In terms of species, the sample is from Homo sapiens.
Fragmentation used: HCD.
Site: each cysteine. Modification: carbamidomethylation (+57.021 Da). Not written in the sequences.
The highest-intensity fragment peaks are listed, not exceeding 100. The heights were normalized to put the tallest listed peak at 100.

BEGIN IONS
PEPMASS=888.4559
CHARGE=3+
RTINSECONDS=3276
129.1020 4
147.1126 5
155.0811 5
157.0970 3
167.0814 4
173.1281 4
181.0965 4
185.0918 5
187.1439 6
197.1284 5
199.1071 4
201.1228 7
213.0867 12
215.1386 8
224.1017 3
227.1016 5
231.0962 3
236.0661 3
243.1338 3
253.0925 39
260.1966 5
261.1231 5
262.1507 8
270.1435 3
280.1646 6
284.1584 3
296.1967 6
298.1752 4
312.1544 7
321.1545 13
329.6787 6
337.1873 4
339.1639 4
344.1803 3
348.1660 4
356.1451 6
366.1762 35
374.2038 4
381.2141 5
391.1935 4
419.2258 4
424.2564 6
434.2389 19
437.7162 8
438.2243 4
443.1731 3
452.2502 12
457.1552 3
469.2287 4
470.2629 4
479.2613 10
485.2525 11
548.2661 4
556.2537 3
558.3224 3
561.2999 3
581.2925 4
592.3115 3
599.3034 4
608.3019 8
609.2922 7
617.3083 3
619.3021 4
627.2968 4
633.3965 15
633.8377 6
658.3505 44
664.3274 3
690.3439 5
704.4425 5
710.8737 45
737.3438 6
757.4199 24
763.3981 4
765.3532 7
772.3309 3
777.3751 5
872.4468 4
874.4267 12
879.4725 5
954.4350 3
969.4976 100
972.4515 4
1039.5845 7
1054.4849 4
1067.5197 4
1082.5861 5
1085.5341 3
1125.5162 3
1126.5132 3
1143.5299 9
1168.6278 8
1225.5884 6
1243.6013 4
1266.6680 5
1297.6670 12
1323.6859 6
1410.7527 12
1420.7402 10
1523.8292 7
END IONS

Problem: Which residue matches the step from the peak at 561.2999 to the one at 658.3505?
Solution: The step is 97.0506; proline (P) has residue mass 97.0528 and matches it.

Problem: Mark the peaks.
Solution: [(155.0811, "internal PG"), (157.0970, "internal SP-CO"), (167.0814, "internal SP-H2O"), (173.1281, "a2"), (181.0965, "internal TP-H2O"), (185.0918, "internal SP"), (187.1439, "internal TI-CO"), (197.1284, "internal VP"), (199.1071, "internal TP"), (201.1228, "b2"), (213.0867, "internal PD"), (215.1386, "internal TI"), (227.1016, "internal PE"), (243.1338, "internal EL"), (262.1507, "y2"), (280.1646, "internal PSL-H2O"), (296.1967, "b3-H2O"), (298.1752, "internal PSL"), (312.1544, "internal PDV"), (329.6787, "y6^2"), (339.1639, "internal PGPS"), (356.1451, "internal PEE"), (391.1935, "y3"), (443.1731, "internal ESPE"), (452.2502, "internal PGPSL"), (469.2287, "internal PEEL"), (485.2525, "y9^2"), (561.2999, "y5"), (599.3034, "b6-H2O"), (617.3083, "b6"), (627.2968, "internal PEELGT"), (633.8377, "y12^2"), (658.3505, "y6"), (710.8737, "y14^2"), (757.4199, "y7"), (872.4468, "y8"), (954.4350, "b9-H2O"), (969.4976, "y9"), (972.4515, "b9"), (1082.5861, "y10"), (1085.5341, "b10"), (1225.5884, "b12-H2O"), (1243.6013, "b12"), (1266.6680, "y12"), (1323.6859, "y13"), (1420.7402, "y14")]

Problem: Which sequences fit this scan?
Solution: VTISESPEELGTPGPSLPDVPGIESR (90%)

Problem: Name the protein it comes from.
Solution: Reticulon-1 (RTN1, Q16799), residues 134 to 159.